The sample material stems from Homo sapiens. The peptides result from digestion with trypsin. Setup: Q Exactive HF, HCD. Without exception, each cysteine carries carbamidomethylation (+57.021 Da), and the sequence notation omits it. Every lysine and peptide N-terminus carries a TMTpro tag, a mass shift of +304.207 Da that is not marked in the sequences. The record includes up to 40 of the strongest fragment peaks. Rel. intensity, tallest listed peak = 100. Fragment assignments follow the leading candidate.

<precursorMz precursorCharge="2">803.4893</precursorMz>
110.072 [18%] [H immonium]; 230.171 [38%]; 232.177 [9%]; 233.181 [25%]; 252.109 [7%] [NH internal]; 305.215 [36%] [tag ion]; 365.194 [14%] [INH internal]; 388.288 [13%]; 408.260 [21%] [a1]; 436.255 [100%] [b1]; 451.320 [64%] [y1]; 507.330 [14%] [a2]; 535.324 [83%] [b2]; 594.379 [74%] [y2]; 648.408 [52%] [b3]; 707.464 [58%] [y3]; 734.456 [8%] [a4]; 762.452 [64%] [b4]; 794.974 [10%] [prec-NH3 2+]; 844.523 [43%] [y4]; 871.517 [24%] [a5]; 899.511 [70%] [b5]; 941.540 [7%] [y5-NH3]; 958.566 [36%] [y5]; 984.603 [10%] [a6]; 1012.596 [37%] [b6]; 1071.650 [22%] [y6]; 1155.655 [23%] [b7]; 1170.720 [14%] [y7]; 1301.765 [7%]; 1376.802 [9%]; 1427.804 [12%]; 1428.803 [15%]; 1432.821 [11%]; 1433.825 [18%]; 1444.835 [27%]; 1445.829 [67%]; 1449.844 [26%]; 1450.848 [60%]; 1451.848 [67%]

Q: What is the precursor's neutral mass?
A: Take the m/z, subtract 1.00728, multiply what remains by 2, and you get 1604.964 Da.

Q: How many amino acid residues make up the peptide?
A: 8 residues in total.

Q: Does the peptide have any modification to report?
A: Yes, list methylation on E7.

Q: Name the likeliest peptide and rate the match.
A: MVINHLE(me)K
Confidence: 0.90
Competing matches: none close

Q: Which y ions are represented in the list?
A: y1, y2, y3, y4, y5, y6 and y7.

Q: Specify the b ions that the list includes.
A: b1, b2, b3, b4, b5, b6 and b7.